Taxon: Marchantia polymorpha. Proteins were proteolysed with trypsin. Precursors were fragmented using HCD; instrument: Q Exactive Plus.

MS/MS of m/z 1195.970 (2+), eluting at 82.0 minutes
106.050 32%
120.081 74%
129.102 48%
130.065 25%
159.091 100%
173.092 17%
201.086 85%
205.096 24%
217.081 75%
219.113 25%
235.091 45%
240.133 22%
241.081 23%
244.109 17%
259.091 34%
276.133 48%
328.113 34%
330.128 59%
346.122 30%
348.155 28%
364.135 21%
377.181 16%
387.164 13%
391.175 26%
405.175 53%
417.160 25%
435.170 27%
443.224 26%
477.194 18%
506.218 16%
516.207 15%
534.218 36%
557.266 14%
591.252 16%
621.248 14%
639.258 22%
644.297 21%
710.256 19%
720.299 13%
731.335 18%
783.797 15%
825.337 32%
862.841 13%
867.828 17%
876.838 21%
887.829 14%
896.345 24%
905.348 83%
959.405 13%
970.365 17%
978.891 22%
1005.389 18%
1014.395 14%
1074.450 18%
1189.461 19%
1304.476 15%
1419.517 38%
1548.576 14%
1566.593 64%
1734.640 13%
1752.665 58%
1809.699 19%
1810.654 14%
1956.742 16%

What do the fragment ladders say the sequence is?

In neutral form, the 2+ precursor at m/z 1195.970 has a mass of 2389.925 Da.

y series, C-terminal residue first, counted from water plus a proton (19.018):
y1 106.050: +87.032 = S
y2 235.091: +129.041 = E
y3 364.135: +129.044 = E
y4 435.170: +71.035 = A
y6 639.258: +204.088 = a gap (could be F + G, in either order)
y7 825.337: +186.079 = W
Last y ion to MH+: 1565.60 = an unread stretch

Series: b; read from: N-terminus; start: a proton (1.007):
b? 443.224: +442.217 = an unread stretch
b? 557.266: +114.042 = possibly N, or G + G
b? 644.297: +87.031 = S
b? 731.335: +87.038 = S
b? 959.405: +228.070 = possibly N + N
b? 1074.450: +115.045 = D
b? 1189.461: +115.011 = D
b? 1304.476: +115.015 = D
b? 1419.517: +115.041 = D
b? 1566.593: +147.076 = F
b? 1752.665: +186.072 = W
b? 1809.699: +57.034 = G

The complement of y 435.170 lies 147.07 from b 1809.699: F

The steps fix [gap 442.217][gap 114.042]SS[gap 228.070]DDDDFWGFAEES, where a mass stands for residues that they leave open.

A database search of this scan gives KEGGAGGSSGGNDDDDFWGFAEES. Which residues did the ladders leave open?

The gap of 442.217 is KEGGA, calculated 442.218.
The gap of 114.042 is GG, calculated 114.043.
The gap of 228.070 is GGN, calculated 228.086.
Its calculated mass is 2389.921 Da, and the precursor gives 2389.925.

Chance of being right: 99%
Fragment annotation:
mz,ion
106.05,y1 +S
235.09,y2 +E
364.14,y3 +E
435.17,y4 +A
639.26,y6 +GF
825.34,y7 +W
443.22,b5
557.27,b7 +GG
644.30,b8 +S
731.34,b9 +S
959.41,b12 +GGN
1074.45,b13 +D
1189.46,b14 +D
1304.48,b15 +D
1419.52,b16 +D
710.26,b16++
1566.59,b17 +F
783.80,b17++
1752.67,b18 +W
876.84,b18++
1809.70,b19 +G
905.35,b19++
1956.74,b20 +F
978.89,b20++
1014.40,b21++ +A
217.08,y2-H2O
346.12,y3-H2O
417.16,y4-H2O
621.25,y6-H2O
240.13,b2-H2O
1548.58,b17-H2O
1734.64,b18-H2O
867.83,b18-H2O++
896.35,b19-H2O++
970.37,b20-NH3++
1005.39,b21-H2O++
173.09,internal AE-CO
201.09,internal AE
205.10,internal GF
219.11,internal FA
241.08,internal EE-H2O
244.11,internal WG
259.09,internal EE
276.13,internal GFA
330.13,internal AEE
348.16,internal FAE
391.18,internal FWG
405.18,internal GFAE
477.19,internal FAEE
120.08,imm(F)
159.09,imm(W)